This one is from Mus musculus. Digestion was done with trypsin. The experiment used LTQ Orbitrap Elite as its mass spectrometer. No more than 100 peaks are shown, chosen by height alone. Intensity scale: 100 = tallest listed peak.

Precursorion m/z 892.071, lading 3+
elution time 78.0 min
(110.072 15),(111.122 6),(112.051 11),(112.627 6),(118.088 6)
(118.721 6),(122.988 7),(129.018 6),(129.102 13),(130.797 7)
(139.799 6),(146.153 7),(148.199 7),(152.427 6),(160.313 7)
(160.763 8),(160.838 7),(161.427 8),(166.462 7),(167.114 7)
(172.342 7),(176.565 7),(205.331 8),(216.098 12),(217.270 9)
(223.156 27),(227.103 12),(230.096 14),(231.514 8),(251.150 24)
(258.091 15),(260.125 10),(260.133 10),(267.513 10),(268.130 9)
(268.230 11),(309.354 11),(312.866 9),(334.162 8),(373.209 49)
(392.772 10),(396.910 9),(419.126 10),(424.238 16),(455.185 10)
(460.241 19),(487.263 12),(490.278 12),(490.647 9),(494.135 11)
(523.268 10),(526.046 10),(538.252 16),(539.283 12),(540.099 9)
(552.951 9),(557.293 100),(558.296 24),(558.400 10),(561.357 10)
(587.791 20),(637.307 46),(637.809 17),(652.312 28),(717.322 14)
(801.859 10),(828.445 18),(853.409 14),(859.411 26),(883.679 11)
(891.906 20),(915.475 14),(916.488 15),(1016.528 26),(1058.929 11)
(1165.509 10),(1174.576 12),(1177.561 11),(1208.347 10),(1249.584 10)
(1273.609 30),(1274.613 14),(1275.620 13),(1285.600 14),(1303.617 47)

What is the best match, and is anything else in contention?
HIKEEPLS(ph)EEEPC(cam)TSTAVPSPEK 0.99

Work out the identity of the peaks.
110.072 H immonium, 129.102 y1-H2O, 223.156 a2, 227.103 int. EP, 230.096 int. PC(cam)-CO, 251.150 b2, 258.091 int. PC(cam), 260.125 int. STA, 373.209 y3, 424.238 b7++, 460.241 y4, 490.278 b4-H2O, 523.268 b9-H3PO4++, 539.283 y5-H2O, 557.293 y5, 558.296 y5 M+1, 587.791 b10-H3PO4++, 637.307 y12++, 637.809 y12++ M+1, 652.312 b11-H3PO4++, 828.445 y8, 859.411 precursor-H3PO4+++, 915.475 y9, 916.488 b8-H3PO4, 1016.528 y10, 1174.576 b10-H3PO4, 1273.609 y12, 1274.613 y12 M+1, 1275.620 y12 M+2, 1303.617 b11-H3PO4